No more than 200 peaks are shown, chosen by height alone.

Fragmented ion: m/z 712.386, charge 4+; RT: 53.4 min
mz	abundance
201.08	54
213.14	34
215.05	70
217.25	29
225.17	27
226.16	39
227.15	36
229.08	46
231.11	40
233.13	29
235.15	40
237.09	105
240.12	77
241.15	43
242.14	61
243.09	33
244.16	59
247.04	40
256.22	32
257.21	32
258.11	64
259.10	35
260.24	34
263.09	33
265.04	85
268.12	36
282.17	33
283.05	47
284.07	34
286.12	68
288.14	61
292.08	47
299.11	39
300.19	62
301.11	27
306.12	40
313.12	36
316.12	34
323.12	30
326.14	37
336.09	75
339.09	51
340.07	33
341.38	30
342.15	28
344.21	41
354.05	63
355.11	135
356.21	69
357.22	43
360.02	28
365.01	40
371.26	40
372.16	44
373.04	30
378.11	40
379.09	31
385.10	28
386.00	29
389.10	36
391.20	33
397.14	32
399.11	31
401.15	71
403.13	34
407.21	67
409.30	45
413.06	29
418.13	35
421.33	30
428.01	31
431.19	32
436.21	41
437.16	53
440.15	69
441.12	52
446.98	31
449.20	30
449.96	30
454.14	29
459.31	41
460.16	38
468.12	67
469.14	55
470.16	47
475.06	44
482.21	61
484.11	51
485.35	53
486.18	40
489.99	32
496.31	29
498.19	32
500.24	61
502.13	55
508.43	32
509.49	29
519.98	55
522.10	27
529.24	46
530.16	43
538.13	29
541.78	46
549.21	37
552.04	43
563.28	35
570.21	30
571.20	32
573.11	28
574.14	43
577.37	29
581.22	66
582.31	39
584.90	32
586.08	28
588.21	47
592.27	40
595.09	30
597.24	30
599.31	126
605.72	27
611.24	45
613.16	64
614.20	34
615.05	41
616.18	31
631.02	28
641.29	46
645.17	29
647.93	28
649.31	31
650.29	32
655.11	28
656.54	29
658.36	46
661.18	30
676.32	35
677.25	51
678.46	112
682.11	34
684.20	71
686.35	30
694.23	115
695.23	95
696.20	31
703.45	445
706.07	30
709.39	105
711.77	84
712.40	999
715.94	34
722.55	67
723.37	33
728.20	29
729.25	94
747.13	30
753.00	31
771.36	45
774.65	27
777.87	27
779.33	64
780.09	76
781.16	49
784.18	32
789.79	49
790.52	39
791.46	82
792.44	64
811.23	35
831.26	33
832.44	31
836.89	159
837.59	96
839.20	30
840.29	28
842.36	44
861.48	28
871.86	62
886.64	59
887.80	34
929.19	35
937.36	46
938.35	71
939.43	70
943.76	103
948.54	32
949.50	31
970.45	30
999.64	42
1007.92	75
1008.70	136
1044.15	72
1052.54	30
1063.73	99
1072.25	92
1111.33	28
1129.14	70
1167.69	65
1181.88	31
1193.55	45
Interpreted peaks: 529.24 (y4) | 658.36 (y5) | 836.89 (y14++) | 886.64 (y15++) | 943.76 (y16++) | 1072.25 (y18++) | 449.20 (b4) | 709.39 (y18-H2O+++ or y18-NH3+++)
Possible sequences:
#1 AITYAALQENVDLTDEEKLAELLKR (prob. 0.99)
Modified residues: none
Monoisotopic mass: 2845.5073 Da
Matched intensity: 6%
Bonds covered: 7 of 24
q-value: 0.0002
Protein's organism: Bacillus subtilis
Measured neutral mass: 2845.515 Da
Order not shown by the fragments: A1-Y4, A5-L7, Q8-E9, D12-A20, L22-R25

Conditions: The sample under study is from Bacillus subtilis subsp. subtilis NCIB 3610 = ATCC 6051 = DSM 10. Experimental condition: strain: NCIB 3610; material: pellicle biofilm cells; time: 32 h. Proteolysis was carried out with trypsin. The peptide ions were fragmented by HCD. Low-resolution MS/MS; allow 0.5 m/z on fragment masses.